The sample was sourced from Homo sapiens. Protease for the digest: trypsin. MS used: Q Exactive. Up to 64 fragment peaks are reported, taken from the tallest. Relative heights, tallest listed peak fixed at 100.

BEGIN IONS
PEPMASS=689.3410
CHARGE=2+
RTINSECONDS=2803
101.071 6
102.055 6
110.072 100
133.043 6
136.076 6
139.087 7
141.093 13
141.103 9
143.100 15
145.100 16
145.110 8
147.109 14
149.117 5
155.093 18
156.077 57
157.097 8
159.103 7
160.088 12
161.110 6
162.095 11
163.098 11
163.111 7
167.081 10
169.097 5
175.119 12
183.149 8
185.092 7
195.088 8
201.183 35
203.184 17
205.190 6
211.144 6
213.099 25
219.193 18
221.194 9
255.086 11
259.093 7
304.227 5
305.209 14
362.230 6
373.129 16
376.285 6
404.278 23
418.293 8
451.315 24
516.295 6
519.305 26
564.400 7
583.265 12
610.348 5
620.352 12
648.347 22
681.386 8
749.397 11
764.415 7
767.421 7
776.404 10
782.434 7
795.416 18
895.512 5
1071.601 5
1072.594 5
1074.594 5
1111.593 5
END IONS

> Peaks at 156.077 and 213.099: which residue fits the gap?
gap=57.022; residue=glycine (G); residue mass=57.021

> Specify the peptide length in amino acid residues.
Length: 9 residues.

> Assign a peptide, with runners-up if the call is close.
(itraq8)-VDEFPLC(cam)GH
Match probability: 99%

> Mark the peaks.
102.055 immonium E, 110.072 immonium H, 133.043 immonium C(cam), 156.077 y1, 195.088 y2-H2O, 213.099 y2, 373.129 y3, 376.285 a1, 404.278 b1, 519.305 b2, 583.265 y5, 620.352 a3, 648.347 b3, 767.421 a4, 795.416 b4

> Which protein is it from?
Large ribosomal subunit protein uL16 (RPL10, P27635), residues 43 to 51.

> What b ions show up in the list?
b1, b2, b3 and b4.